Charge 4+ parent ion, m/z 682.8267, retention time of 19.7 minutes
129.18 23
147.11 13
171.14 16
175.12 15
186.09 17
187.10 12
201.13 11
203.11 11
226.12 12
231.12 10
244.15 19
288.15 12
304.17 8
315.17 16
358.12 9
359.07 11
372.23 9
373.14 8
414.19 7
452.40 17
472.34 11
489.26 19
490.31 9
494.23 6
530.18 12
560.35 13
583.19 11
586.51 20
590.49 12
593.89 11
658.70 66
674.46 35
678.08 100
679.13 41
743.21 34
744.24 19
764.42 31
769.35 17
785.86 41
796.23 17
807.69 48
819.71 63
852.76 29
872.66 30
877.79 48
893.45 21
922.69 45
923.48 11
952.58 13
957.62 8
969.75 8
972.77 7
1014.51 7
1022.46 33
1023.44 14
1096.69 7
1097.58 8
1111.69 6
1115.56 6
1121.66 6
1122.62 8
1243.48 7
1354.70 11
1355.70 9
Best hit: NAASQQDAVTEGAMPAATGKDQPPSTGK 0.99
PTMs: none | Precursor mass error: +0.3 ppm | Intensity explained: 38% | Cleavages seen: 11 of 27 | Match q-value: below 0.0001 | Protein: Myb-binding protein 1A (Mybbp1a, Q7TPV4) | Location: 1195-1222 | Organism: Mus musculus | Measured neutral mass: 2727.278 Da | Order not fixed by the main ion series: N1-A2, A3-Q5, Q6-V9, T10-A13, P15-A16, A17-T18, K20-Q22, P24-G27
Peak assignments:
147.11 y1
489.26 y5
586.51 y6
957.62 y9
1014.51 y10
593.89 y12++
1354.70 y14
678.08 y14++
452.40 y14+++
743.21 y15++
922.69 y19++
186.09 b2
472.34 b5
1243.48 b13
288.15 y3-NH3
583.19 b6-NH3
769.35 b8-NH3
1111.69 b23-H2O++
129.18 y1-H2O or b3++
358.12 b7++ or y7++
807.69 y17++ or b17++
1097.58 y11-H2O or b11-H2O
1355.70 y14 isotope

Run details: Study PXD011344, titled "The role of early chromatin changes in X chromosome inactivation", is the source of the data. Taxonomy: Mus musculus. Sample conditions: strain: TX1072 female embryonic stem cell line or derived clone; material: embryonic stem cell nuclear extract; extract: anti-FLAG immunoprecipitation, on-bead digest. Digestion of the proteins employed trypsin. These are HCD spectra acquired on Orbitrap Fusion. The fragment scans are low resolution (about ±0.5 m/z).